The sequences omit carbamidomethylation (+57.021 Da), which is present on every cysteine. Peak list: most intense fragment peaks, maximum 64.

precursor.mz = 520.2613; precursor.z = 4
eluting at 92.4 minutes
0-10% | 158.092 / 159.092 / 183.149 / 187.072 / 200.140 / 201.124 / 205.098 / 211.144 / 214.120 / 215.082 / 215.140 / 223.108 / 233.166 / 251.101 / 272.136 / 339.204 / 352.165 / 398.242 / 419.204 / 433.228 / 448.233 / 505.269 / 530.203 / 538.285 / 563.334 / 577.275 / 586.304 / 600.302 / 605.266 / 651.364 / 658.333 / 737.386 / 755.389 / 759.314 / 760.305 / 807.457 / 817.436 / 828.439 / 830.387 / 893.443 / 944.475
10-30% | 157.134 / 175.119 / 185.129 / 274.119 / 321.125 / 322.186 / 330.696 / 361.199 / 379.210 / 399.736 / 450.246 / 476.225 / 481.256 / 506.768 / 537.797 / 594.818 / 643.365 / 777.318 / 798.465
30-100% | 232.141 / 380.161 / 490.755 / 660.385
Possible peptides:
- RDFGEGDLNIFRPAEWR - 99%
Mods: none; Formula: C93H136N28O27; Theoretical neutral mass: 2077.0130 Da; Error: +1.5 ppm; Neutral mass: 2077.016 Da; Residues the ladder does not order: R1-D2, G6-D7, F11-R12, P13-E15
Peak labels:
y1-NH3	158.09
immonium W	159.09
y1	175.12
b2	272.14
y2	361.20
b7-H2O²⁺	380.16
b3	419.20
a4	448.23
b4	476.23
y7²⁺	481.26
y8²⁺	537.80
a5	577.28
y9-NH3²⁺	586.30
y9²⁺	594.82
b5	605.27
y10²⁺	651.36
y5	658.33
y12²⁺	737.39
b7-H2O	759.31
b7	777.32
y7-NH3	944.48

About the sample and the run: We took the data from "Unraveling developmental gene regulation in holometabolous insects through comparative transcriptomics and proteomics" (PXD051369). The sample was obtained from Bombyx mori. Sample details: material: whole animal; time: pupa, day 3 post-pupation; stage: pupa. Protease used: trypsin. Run on Orbitrap Exploris 480, fragmented with HCD.